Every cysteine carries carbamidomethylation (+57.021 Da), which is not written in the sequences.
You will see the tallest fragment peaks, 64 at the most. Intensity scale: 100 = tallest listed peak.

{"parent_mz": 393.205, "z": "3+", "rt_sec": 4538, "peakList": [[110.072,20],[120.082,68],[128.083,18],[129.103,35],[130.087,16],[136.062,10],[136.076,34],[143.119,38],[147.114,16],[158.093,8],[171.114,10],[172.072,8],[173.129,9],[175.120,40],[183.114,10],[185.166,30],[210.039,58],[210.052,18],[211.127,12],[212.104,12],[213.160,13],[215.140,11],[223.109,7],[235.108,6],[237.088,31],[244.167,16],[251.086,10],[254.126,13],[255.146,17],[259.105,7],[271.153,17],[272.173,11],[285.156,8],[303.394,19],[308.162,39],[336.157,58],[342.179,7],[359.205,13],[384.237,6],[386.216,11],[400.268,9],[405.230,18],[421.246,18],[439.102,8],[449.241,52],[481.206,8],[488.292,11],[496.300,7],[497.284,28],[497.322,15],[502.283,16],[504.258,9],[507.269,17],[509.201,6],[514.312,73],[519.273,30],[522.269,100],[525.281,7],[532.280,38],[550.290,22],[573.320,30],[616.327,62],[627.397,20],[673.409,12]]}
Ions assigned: 175.120 (y1) | 272.173 (y2) | 359.205 (y3) | 522.269 (y4) | 532.280 (y10(2+)) | 172.072 (b2) | 285.156 (b3) | 342.179 (b4) | 158.093 (y1-17) | 255.146 (y2-17) | 504.258 (y4-18) | 259.105 (internal GNS) | 136.076 (imm. Y)
Sequences that fit:
1. NGLGNSIYSPR | 99%
Modified residues: none | Formula: C50H80N16O17 | Monoisotopic mass: 1176.5887 Da | Source protein: AT02348p (UQCR-C2, Q9VV75) | Protein's organism: Drosophila melanogaster | Precursor neutral mass: 1176.593 Da | Order not fixed by the main ion series: N5-I7

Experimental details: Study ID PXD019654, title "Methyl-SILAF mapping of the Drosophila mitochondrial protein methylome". The sample comes from Drosophila melanogaster. Proteins were subjected to digestion with trypsin. Fragmented by HCD.